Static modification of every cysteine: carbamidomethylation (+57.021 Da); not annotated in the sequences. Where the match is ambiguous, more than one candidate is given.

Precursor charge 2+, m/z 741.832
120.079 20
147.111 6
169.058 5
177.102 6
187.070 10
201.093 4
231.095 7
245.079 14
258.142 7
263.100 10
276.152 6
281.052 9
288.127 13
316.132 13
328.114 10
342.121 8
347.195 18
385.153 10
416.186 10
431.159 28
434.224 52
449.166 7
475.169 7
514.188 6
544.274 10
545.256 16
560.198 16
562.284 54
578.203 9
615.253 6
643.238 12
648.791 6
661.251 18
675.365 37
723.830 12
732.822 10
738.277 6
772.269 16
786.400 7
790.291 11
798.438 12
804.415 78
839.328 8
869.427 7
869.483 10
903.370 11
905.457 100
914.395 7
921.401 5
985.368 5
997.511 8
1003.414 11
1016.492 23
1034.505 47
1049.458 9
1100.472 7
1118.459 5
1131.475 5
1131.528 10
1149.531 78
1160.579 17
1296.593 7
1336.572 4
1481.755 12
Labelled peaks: 120.079 [immonium F] | 147.111 [y1] | 169.058 [b2-H2O] | 187.070 [b2] | 231.095 [internal ET] | 245.079 [internal DE] | 258.142 [y2-H2O] | 263.100 [internal FD] | 276.152 [y2] | 316.132 [b3-H2O] | 347.195 [y3] | 431.159 [b4-H2O] | 434.224 [y4] | 449.166 [b4] | 475.169 [internal DETE] | 544.274 [y5-H2O] | 545.256 [y5-NH3] | 560.198 [b5-H2O] | 562.284 [y5] | 578.203 [b5] | 648.791 [y11++] | 661.251 [b6-H2O] | 675.365 [y6] | 732.822 [precursor-H2O++] | 786.400 [y7-H2O] | 790.291 [b7-H2O] | 804.415 [y7] | 903.370 [b8-H2O] | 905.457 [y8] | 921.401 [b8] | 1016.492 [y9-H2O] | 1034.505 [y9] | 1049.458 [b9] | 1118.459 [b10-H2O] | 1131.528 [y10-H2O] | 1149.531 [y10] | 1296.593 [y11] | 1336.572 [b12]
Top candidate: EGFDETEIQSAEK
Match confidence: secure
Lower-ranked matches: none close
Calculated monoisotopic mass: 1481.6522 Da | Matched intensity: 77% | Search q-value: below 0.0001 | Measured neutral mass: 1481.649 Da | Order taken from the database: E1-G2

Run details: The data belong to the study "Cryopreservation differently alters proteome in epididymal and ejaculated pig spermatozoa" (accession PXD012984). Biological source: Sus scrofa domesticus. Conditions of this sample: material: spermatozoa. Proteins were digested with trypsin. The instrument used was TripleTOF 5600.